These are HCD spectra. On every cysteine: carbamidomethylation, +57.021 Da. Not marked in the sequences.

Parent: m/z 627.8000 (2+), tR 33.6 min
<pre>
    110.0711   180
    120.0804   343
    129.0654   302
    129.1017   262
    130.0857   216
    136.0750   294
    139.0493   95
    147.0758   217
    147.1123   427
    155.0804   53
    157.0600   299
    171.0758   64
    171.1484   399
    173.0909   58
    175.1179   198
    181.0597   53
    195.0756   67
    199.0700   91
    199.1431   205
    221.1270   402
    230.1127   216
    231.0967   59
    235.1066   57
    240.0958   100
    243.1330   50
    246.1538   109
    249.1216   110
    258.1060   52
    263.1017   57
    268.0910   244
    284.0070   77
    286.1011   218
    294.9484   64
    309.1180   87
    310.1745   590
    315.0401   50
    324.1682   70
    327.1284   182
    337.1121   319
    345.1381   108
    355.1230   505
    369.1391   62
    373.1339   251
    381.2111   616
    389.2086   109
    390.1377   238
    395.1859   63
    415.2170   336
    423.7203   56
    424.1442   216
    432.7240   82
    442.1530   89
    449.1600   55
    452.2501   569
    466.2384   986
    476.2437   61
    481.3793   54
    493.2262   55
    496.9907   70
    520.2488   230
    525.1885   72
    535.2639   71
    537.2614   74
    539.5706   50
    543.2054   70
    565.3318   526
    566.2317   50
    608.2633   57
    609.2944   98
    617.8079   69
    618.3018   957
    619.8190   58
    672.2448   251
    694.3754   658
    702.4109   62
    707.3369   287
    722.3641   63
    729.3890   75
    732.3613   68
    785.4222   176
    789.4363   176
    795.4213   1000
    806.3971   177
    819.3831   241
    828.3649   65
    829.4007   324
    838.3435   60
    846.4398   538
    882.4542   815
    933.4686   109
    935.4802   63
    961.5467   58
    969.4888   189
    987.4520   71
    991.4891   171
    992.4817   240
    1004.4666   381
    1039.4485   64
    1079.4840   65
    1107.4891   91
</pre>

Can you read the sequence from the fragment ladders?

For precursor m/z 627.8000 and charge 2+: neutral mass 1253.585 Da.

y ions: C-terminus first, starting mass water plus a proton (19.018):
y1 147.1123: +128.0945 = K
y2 310.1745: +163.0622 = Y
y3 381.2111: +71.0366 = A
y4 452.2501: +71.0390 = A
y5 565.3318: +113.0817 = L/I
y6 694.3754: +129.0436 = E
y7 795.4213: +101.0459 = T
y8 882.4542: +87.0329 = S
y9 969.4888: +87.0346 = S
Step from the last y ion to MH+: 285.10 = a stretch that the mass alone does not identify

Beginning at a proton (1.007), read the b ions from the N-terminus:
b(n) 199.0700: +198.0627 = a stretch that the mass alone does not identify
b(n) 286.1011: +87.0311 = S
b(n) 373.1339: +87.0328 = S

From these steps alone: [gap 198.0627]SSSTELAAYK. Mass does not tell L from I, so L stands for either.

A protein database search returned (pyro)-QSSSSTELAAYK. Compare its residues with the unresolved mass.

198.0627 Da is (pyro)-QS, whose residues add up to 198.064.
Whole peptide: calculated 1253.578 Da, measured 1253.585.

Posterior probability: 0.90
Fragment ions:
147.1123 → y1
310.1745 → y2
381.2111 → y3
452.2501 → y4
565.3318 → y5
694.3754 → y6
795.4213 → y7
882.4542 → y8
969.4888 → y9
199.0700 → b2
286.1011 → b3
373.1339 → b4
129.1017 → y1-H2O
130.0857 → y1-NH3
389.2086 → y7-H2O^2
432.7240 → y8-H2O^2
476.2437 → y9-H2O^2
520.2488 → y10-NH3^2
181.0597 → b2-H2O
268.0910 → b3-H2O
355.1230 → b4-H2O
442.1530 → b5-H2O
543.2054 → b6-H2O
672.2448 → b7-H2O
171.0758 → a2
258.1060 → a3
345.1381 → a4
231.0967 → internal TE
235.1066 → internal AY
243.1330 → internal EL
415.2170 → internal TELA
136.0750 → Y immonium